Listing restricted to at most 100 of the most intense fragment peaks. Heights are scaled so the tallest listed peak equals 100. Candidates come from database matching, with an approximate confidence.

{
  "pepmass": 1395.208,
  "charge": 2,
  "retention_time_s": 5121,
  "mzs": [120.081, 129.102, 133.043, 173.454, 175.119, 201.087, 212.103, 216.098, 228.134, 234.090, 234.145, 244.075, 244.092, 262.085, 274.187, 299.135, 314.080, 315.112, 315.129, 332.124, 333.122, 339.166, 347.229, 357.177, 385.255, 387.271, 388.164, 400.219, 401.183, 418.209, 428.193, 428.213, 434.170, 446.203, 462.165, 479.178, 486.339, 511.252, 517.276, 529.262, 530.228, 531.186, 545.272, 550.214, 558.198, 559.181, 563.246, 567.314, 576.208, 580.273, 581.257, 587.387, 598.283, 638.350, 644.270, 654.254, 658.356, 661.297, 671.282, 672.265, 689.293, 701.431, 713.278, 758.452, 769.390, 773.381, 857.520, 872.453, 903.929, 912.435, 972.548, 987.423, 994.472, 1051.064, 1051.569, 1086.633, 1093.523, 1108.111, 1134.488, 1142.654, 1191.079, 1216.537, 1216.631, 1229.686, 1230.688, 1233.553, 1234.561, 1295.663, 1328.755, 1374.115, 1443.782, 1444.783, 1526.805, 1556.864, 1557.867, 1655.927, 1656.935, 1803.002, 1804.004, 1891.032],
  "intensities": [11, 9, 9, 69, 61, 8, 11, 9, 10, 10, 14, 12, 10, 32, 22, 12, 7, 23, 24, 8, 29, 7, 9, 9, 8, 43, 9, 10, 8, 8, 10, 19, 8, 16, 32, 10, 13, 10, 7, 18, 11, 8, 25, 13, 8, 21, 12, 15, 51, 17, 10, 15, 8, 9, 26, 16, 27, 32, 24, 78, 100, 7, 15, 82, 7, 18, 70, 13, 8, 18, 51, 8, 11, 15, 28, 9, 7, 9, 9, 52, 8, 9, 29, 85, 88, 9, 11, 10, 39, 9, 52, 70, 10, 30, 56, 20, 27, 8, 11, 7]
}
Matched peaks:
* 175.119 = y(1)
* 274.187 = y(2)
* 387.271 = y(3)
* 486.339 = y(4)
* 587.387 = y(5)
* 701.431 = y(6)
* 758.452 = y(7)
* 857.520 = y(8)
* 972.548 = y(9)
* 1142.654 = y(11)
* 1229.686 = y(12)
* 1328.755 = y(13)
* 1443.782 = y(14)
* 1556.864 = y(15)
* 1655.927 = y(16)
* 1803.002 = y(17)
* 1051.064 = y(20)(2+)
* 262.085 = b(2)
* 333.122 = b(3)
* 462.165 = b(4)
* 576.208 = b(5)
* 689.293 = b(6)
* 987.423 = b(9)
* 1134.488 = b(10)
* 1233.553 = b(11)
* 244.075 = b(2)-H2O
* 315.112 = b(3)-H2O
* 558.198 = b(5)-H2O
* 559.181 = b(5)-NH3
* 671.282 = b(6)-H2O
* 672.265 = b(6)-NH3
* 1216.537 = b(11)-NH3
* 133.043 = a(1)
* 234.090 = a(2)
* 434.170 = a(4)
* 661.297 = a(6)
* 201.087 = AE internal
* 212.103 = PN internal
* 216.098 = NT internal
* 228.134 = NL internal
* 244.092 = EN internal
* 299.135 = PNS internal
* 315.129 = AEN internal
* 339.166 = ENL-H2O internal
* 357.177 = ENL internal
* 428.213 = AENL internal
* 446.203 = PNSF internal
* 545.272 = PNSFV internal
* 658.356 = PNSFVI internal
* 120.081 = immonium F
* 1051.569 = y(20)(2+) isotope
* 1230.688 = y(12) isotope
* 1234.561 = b(11) isotope
* 1444.783 = y(14) isotope
* 1656.935 = y(16) isotope
* 1804.004 = y(17) isotope
Ranking:
1. C[+57.0215]TAENLPNSFVIDVSGLDVGNTVLVR (prob. 0.99)
Monoisotopic mass: 2788.4065 Da | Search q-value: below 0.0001 | Source protein: Large ribosomal subunit protein bL25 (rplY, A0AA86AL29) | Taxon: Sulfurospirillum multivorans

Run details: The study's record names Sulfurospirillum multivorans and Sulfurospirillum cavolei NBRC 109482. Proteomics of Sulfurospirillum multivorans and Sulfurospirillum cavolei to study fermentative hydrogen production. Cells were grown on pyruvate alone (fermentation) or pyruvate with fumarate as electron acceptor (respiration), and their proteomes were compared to identify the hydrogenase and enzymes involved in fermentation. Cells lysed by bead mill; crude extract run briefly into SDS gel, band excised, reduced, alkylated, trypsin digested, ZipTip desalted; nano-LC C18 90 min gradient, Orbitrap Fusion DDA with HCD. Protease for the digest: trypsin. Spectra were recorded on Orbitrap Fusion using HCD fragmentation.